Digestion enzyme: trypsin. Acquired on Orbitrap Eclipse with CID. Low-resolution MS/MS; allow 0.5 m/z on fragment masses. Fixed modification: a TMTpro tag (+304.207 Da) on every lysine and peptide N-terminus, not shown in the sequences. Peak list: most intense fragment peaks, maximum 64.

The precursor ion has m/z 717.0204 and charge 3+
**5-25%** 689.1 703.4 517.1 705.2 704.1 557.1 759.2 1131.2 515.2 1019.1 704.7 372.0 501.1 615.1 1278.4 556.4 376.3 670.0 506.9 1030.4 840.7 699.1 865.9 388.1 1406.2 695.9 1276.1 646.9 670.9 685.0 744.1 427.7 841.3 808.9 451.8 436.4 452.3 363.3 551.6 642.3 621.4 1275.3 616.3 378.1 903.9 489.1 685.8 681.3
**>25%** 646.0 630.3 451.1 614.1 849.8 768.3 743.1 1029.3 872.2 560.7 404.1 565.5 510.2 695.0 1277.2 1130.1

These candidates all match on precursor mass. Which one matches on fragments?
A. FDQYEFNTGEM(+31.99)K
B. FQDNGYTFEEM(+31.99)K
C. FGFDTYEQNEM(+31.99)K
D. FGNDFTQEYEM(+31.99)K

B. Counting the matched b and y ions gives 9 for A, 20 for B, 9 for C and 7 for D.

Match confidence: high, 90%
Fragment annotation: y1 451.1, y2 614.1, y3 743.1, y3++ 372.0, y4 872.2, y4++ 436.4, y5++ 510.2, y6++ 560.7, y7++ 642.3, b6 1029.3, b6++ 515.2, b7++ 565.5, b9++ 704.1, b10++ 768.3, b11++ 849.8, y6-H2O++ 551.6, b8-H2O++ 630.3, b10-H2O++ 759.2, b3 or b9-H2O++ 695.0, y2 13C 615.1, y3 13C 744.1, b6 13C 1030.4